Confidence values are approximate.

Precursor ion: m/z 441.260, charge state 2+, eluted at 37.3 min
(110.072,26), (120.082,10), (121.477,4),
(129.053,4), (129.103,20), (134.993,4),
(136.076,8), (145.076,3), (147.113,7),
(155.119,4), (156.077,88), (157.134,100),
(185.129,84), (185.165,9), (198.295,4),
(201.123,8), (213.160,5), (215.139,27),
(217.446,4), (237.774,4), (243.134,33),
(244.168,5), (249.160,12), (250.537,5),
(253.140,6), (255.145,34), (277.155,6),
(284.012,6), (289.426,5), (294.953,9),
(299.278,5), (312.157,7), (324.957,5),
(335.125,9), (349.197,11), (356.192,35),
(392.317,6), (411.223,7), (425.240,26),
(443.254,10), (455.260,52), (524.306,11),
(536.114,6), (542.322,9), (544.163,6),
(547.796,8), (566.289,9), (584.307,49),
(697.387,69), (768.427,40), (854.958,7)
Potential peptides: {"LALEVTVH": 0.99}
Mods: none | Formula: C40H68N10O12 | Calculated monoisotopic mass: 880.5018 Da | Matched intensity: 72% | Backbone bonds with an ion: 7 of 7 | From protein: Signal-regulatory protein gamma (SIRPG, Q9P1W8) | Position in protein: 343-350 | Organism: Homo sapiens | Neutral mass: 880.505 Da
Fragment assignments: 110.072 is H immonium; 156.077 is y1; 157.134 is a2; 185.129 is b2; 201.123 is internal VT; 215.139 is internal LE-CO; 243.134 is internal LE; 255.145 is y2; 349.197 is y6^2; 356.192 is y3; 443.254 is internal LEVT; 455.260 is y4; 566.289 is y5-H2O; 584.307 is y5; 697.387 is y6; 768.427 is y7

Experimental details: Species sampled: Homo sapiens. For these spectra the fragmentation method was HCD.